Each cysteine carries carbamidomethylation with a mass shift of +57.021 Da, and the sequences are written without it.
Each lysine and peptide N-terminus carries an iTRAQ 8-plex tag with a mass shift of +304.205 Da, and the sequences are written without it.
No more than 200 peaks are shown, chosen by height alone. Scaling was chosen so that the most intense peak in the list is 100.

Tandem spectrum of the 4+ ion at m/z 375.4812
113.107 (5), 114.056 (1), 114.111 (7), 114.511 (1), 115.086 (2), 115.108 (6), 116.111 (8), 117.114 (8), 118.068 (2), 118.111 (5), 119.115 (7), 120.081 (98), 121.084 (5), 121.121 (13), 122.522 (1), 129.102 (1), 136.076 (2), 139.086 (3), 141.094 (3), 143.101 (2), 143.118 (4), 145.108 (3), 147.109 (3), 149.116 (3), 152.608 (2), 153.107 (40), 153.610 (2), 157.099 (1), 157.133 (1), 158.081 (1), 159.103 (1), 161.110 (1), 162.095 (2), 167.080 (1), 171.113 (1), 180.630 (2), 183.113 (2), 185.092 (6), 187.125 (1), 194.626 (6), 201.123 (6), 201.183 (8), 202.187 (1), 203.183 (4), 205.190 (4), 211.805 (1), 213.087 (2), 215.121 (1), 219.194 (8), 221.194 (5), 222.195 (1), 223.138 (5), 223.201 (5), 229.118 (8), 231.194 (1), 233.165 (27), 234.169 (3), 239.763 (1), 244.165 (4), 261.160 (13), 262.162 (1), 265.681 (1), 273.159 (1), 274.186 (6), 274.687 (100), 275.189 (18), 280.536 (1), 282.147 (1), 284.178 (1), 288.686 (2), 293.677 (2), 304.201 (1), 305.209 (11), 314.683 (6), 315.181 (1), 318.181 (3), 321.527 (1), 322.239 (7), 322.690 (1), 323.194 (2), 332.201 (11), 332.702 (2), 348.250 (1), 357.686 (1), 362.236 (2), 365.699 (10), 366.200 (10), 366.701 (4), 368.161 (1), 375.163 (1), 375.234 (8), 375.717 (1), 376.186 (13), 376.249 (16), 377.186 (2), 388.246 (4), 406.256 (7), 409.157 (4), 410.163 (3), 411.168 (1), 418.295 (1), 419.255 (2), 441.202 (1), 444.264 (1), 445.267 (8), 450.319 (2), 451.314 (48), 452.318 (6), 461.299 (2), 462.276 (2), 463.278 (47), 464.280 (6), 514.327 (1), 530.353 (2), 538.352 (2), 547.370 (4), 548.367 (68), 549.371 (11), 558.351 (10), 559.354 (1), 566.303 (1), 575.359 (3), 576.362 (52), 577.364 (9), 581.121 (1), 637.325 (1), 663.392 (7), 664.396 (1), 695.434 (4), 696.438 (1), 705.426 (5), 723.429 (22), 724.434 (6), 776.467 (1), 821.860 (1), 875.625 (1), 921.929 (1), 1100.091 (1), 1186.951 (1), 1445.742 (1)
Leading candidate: TGLFLDPK - very strong, 99%
Molecular formula: C56[13C]14H115N15[15N]2O18
Monoisotopic mass: 1497.9016 Da
Explained intensity: 62%
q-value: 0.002
Neutral mass: 1497.896 Da
Annotated peaks: 113.107: tag reporter, 114.111: tag reporter, 115.108: tag reporter, 116.111: tag reporter, 117.114: tag reporter, 118.111: tag reporter, 119.115: tag reporter, 121.121: tag reporter, 143.118: internal GL-CO, 171.113: internal GL, 185.092: internal DP-CO, 201.123: internal LD-CO, 213.087: internal DP, 229.118: internal LD, 233.165: internal LF-CO, 234.169: internal LF-CO isotope, 261.160: internal LF, 262.162: internal LF isotope, 274.687: y_2^2+, 275.189: y_2^2+ isotope, 305.209: intact tag, 318.181: internal GLF, 323.194: y_3-H2O^2+, 332.201: y_3^2+, 332.702: y_3^2+ isotope, 376.186: internal FLD, 377.186: internal FLD isotope, 406.256: b_1, 445.267: b_2-H2O, 451.314: y_1, 452.318: y_1 isotope, 462.276: y_5^2+, 463.278: b_2, 464.280: b_2 isotope, 530.353: y_2-H2O, 548.367: y_2, 549.371: y_2 isotope, 558.351: b_3-H2O, 559.354: b_3-H2O isotope, 576.362: b_3, 577.364: b_3 isotope, 663.392: y_3, 664.396: y_3 isotope, 695.434: a_4, 696.438: a_4 isotope, 723.429: b_4, 724.434: b_4 isotope

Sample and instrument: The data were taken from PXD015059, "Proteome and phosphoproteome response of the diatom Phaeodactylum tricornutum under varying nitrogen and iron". organism=Phaeodactylum tricornutum. Sample details: material: cells. Protease: trypsin. The instrument was LTQ Orbitrap Velos.